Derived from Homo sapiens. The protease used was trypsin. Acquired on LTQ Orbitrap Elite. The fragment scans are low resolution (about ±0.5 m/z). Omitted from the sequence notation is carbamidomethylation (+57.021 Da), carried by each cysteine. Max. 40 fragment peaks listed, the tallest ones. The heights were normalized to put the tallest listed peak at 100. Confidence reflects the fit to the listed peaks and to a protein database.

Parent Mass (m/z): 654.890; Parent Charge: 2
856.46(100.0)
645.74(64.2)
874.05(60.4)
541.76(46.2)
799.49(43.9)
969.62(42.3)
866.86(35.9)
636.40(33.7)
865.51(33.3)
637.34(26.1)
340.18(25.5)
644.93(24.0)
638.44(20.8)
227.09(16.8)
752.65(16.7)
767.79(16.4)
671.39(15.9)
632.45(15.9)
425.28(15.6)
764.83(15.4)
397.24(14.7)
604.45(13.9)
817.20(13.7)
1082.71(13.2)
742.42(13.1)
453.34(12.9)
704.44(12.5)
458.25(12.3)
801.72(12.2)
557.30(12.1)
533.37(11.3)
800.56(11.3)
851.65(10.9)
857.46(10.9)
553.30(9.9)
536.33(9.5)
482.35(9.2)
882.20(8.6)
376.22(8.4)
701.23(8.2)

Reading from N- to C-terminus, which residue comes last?
That is arginine (R).

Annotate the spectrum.
y8+ = 856.46, prec-H2O++ = 645.74, y10++ = 541.76, y7+ = 799.49, y9+ = 969.62, b3+ = 340.18, b2+ = 227.09, b8+ = 752.65, y5+ = 671.39, a4+ = 425.28, y10+ = 1082.71, y6+ = 742.42, b4+ = 453.34, y3+ = 458.25, y4+ = 557.30, y7+ 13C = 800.56, b9+ = 851.65, y8+ 13C = 857.46, a5+ = 482.35

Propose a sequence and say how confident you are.
  LLILGGANVNYR[+6.0201] (almost certain)

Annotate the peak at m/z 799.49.
You are looking at y7+ at m/z 799.49, which corresponds to the last 7 residues (GANVNYR), charge 1+.

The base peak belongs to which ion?
What appears at m/z 856.46 is y8+, namely the last 8 residues (GGANVNYR), charge 1+.